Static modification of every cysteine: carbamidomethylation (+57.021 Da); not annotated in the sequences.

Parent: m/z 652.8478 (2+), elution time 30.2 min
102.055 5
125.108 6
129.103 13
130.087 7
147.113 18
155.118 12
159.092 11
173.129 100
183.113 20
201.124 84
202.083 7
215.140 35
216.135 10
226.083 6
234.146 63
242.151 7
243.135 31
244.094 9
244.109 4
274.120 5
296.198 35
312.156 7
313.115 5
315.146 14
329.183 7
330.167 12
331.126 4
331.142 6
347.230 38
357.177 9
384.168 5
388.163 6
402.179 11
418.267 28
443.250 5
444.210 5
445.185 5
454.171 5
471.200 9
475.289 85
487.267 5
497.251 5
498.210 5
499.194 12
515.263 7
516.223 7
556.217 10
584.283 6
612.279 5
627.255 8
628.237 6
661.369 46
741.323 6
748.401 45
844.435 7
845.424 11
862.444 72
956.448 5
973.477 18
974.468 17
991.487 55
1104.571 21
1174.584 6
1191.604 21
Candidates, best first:
- ISLENSWGALSK, probability 99%
Error: +2.9 ppm | Backbone bonds with an ion: 11 of 11 | Precursor neutral mass: 1303.681 Da
Labelled peaks:
y1+ 147.113
y2+ 234.146
y3+ 347.230
y4+ 418.267
y5+ 475.289
y6+ 661.369
y7+ 748.401
y8+ 862.444
y9+ 991.487
y10+ 1104.571
y11+ 1191.604
b2+ 201.124
b4+ 443.250
y1-H2O+ 129.103
y1-NH3+ 130.087
y2-H2O+ 216.135
y8-H2O+ 844.435
y8-NH3+ 845.424
y9-H2O+ 973.477
y9-NH3+ 974.468
y11-NH3+ 1174.584
b2-H2O+ 183.113
b3-H2O+ 296.198
a2+ 173.129
internal NS 202.083
internal LE-CO 215.140
internal EN-H2O 226.083
internal GAL 242.151
internal LE 243.135
internal EN 244.094
internal WG 244.109
internal SW 274.120
internal SLE-H2O 312.156
internal ENS-H2O 313.115
internal WGA 315.146
internal GALS 329.183
internal SLE 330.167
internal ENS 331.126
internal SWG 331.142
internal LEN 357.177
internal NSW 388.163
internal SWGA 402.179
internal SLEN 444.210
internal NSWG 445.185
immonium E 102.055
immonium W 159.092

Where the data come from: Source species: Momordica cochinchinensis. Conditions of this sample: material: seed; extract: purified legumain fraction, SDS-PAGE gel band. Proteolysis was carried out with trypsin. Spectra from LTQ Orbitrap Elite, fragmentation method HCD.